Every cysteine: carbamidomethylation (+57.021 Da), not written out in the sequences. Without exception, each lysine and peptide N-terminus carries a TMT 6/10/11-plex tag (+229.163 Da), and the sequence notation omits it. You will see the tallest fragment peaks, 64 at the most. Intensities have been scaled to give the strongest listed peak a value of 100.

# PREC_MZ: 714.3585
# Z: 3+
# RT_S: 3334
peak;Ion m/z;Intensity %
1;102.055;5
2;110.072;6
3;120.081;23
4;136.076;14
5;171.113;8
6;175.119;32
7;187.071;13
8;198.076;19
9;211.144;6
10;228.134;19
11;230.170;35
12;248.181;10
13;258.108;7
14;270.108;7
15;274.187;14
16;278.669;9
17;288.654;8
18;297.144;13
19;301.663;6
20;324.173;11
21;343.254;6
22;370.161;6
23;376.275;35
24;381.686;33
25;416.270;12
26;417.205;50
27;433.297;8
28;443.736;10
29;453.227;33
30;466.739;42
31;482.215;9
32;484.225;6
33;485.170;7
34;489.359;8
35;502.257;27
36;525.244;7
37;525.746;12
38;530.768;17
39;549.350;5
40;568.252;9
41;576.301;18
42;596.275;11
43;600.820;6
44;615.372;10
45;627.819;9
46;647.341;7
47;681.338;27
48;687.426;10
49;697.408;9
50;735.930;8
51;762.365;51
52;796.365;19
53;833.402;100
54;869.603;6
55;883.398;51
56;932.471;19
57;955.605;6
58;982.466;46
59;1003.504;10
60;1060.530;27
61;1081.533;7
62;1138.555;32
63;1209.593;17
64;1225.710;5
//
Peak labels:
175.119  y(1)+
453.227  y(3)+
568.252  y(4)+
681.338  y(5)+
796.365  y(6)+
883.398  y(7)+
982.466  y(8)+
1081.533  y(9)+
1138.555  y(10)+
1209.593  y(11)+
416.270  b(2)+
576.301  b(3)+
647.341  b(4)+
762.365  b(5)+
833.402  b(6)+
932.471  b(7)+
1003.504  b(8)+
1060.530  b(9)+
171.113  internal-AV
187.071  internal-AD
228.134  internal-VAG
258.108  internal-ADA
120.081  immonium F
230.170  intact tag
Best candidate: SVCADAVAGVVSDLDFMR (near certain)
Error: +1.9 ppm; Share of listed intensity explained: 56%; Backbone bonds with an ion: 15 of 17; Observed mass: 2140.054 Da; Peptide ends: one end was not made by the enzyme; Order not fixed by the main ion series: S1-V2, F16-M17

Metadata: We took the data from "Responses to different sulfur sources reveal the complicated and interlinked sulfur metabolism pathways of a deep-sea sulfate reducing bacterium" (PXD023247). The sample derives from Oceanidesulfovibrio marinus. Recorded for this sample: run type: fraction series; strain: CS1; material: cells. Protease: trypsin. Instrument used: Q Exactive Plus. Fragmentation used: HCD.